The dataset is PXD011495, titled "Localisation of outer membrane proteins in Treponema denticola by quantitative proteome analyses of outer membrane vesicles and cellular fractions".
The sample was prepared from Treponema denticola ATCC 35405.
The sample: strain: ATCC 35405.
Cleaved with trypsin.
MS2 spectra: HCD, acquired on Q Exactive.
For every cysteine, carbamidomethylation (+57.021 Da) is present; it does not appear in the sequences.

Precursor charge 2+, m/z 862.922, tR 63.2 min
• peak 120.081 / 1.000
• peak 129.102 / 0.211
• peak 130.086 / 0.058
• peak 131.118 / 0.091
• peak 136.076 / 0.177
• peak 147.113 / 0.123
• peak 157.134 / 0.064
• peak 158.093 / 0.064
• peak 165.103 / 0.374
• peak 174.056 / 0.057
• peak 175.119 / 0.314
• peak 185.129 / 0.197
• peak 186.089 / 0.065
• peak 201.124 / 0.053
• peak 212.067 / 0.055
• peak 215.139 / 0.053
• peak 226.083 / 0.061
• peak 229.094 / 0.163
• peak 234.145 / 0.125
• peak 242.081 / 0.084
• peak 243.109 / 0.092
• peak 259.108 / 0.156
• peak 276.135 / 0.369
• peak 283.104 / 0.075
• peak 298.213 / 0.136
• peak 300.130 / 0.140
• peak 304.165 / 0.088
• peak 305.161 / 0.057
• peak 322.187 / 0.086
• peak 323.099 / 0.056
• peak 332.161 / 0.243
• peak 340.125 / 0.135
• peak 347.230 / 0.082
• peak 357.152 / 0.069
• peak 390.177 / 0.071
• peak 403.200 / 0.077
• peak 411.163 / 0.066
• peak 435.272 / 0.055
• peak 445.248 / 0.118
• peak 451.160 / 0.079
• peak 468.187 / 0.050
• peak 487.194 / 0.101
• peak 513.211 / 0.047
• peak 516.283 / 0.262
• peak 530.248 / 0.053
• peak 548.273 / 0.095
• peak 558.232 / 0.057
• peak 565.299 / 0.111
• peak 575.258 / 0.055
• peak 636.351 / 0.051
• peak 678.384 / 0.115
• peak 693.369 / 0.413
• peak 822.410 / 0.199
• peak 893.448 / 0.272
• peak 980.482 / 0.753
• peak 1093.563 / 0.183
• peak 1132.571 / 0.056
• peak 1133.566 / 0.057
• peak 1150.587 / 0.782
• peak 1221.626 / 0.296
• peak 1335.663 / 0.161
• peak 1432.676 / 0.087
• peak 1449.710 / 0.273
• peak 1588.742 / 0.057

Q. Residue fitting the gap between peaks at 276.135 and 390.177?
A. Observed difference: 114.042. Matching residue: asparagine (N). Residue mass: 114.043.

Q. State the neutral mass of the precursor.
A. 1723.829 Da [(m/z − 1.00728) × 2].

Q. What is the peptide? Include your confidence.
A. FQNNAGLSAEGSNLFR
Confidence: firm, 99%

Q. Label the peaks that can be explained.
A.
120.081	immonium F
158.093	y1-NH3
175.119	y1
186.089	internal NA
201.124	internal LS
229.094	internal NN
243.109	internal QN
259.108	b2-NH3
276.135	b2
300.130	internal NNA
305.161	y2-NH3
322.187	y2
357.152	internal QNN
390.177	b3
435.272	y3
487.194	b4-NH3
558.232	b5-NH3
575.258	b5
636.351	y5
693.369	y6
822.410	y7
893.448	y8
980.482	y9
1093.563	y10
1132.571	y11-H2O
1133.566	y11-NH3
1150.587	y11
1221.626	y12
1335.663	y13
1432.676	y14-NH3
1449.710	y14

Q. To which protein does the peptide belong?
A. Flagellar basal-body rod protein FlgG (flgG-2, Q73NZ3), residues 180 to 195.

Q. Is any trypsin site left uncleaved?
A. It has none.